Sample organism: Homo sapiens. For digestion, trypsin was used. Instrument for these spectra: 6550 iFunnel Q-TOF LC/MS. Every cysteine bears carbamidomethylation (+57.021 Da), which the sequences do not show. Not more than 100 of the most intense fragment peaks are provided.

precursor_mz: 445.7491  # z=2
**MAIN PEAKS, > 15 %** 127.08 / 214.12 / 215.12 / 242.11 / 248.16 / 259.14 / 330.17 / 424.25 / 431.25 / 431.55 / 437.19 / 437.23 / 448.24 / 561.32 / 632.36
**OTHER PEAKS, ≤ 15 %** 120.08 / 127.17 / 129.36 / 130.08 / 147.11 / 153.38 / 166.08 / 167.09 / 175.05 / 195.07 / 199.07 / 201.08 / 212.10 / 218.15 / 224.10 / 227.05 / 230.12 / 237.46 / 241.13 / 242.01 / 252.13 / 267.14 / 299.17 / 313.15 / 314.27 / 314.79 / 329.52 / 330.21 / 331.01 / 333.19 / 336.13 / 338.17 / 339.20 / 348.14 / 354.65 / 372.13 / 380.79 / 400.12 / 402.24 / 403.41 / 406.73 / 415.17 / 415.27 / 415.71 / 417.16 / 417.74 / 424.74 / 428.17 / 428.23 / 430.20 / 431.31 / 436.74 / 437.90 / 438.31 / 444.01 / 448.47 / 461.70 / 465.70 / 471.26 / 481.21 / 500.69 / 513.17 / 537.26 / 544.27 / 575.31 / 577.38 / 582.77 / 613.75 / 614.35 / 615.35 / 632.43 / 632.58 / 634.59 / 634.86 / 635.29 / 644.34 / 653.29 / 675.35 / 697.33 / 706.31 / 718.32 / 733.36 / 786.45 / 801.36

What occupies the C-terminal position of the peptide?
Lysine, K.

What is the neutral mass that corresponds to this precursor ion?
889.484 Da [(m/z − 1.00728) × 2].

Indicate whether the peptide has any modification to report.
Yes. Modification entry: carbamylation on K2.

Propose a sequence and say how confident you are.
SK[+43.0058]ALEATK
Probability: 90%

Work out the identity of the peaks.
- y6, 632.36
- b2-NH3, 242.11
- precursor-NH3^2, 437.23
- b2, 259.14
- b3, 330.17
- y5, 561.32
- y2, 248.16
- y4, 448.24
- y7^2, 402.24
- b3-NH3, 313.15
- y1, 147.11
- b2-H2O, 241.13
- y6-H2O, 614.35
- precursor-H2O^2, 436.74

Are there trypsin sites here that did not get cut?
No.